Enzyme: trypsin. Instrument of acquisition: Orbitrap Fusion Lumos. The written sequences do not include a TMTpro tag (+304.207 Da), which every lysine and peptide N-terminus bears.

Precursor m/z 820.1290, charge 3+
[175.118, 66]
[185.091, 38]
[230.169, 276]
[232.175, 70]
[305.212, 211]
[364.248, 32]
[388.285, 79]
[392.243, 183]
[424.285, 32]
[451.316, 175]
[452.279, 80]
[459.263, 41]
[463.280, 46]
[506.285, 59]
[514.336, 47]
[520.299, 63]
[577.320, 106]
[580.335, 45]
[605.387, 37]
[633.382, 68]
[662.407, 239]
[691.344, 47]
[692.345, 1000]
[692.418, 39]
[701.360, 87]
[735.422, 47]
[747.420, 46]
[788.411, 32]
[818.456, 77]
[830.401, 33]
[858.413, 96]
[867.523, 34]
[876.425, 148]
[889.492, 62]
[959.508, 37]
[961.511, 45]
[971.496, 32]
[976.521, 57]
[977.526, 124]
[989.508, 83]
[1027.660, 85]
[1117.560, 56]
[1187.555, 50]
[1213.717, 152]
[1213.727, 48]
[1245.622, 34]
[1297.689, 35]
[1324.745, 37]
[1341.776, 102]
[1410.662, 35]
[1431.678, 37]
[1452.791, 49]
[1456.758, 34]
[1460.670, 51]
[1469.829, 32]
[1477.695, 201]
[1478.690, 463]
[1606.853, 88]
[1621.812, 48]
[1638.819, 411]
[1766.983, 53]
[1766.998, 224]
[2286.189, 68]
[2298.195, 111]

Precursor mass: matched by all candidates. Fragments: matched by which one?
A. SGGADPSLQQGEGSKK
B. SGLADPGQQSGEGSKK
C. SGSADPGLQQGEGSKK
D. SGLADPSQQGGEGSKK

The answer is A. How many b and y ions does each candidate match? 17 for A, 8 for B, 13 for C and 8 for D.

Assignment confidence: 0.99
Explained peaks:
- internal PS, 185.091
- tag ion, 305.212
- a1, 364.248
- b1, 392.243
- y1, 451.316
- b3, 506.285
- y4 2+, 514.336
- b4, 577.320
- b5, 692.345
- y8 2+, 735.422
- b7-H2O, 858.413
- b7, 876.425
- a8, 961.511
- b8-H2O, 971.496
- b8, 989.508
- y4, 1027.660
- b9, 1117.560
- y6, 1213.727
- b10, 1245.622
- y7-NH3, 1324.745
- y7, 1341.776
- b12, 1431.678
- y8-NH3, 1452.791
- y8, 1469.829
- y11, 1766.998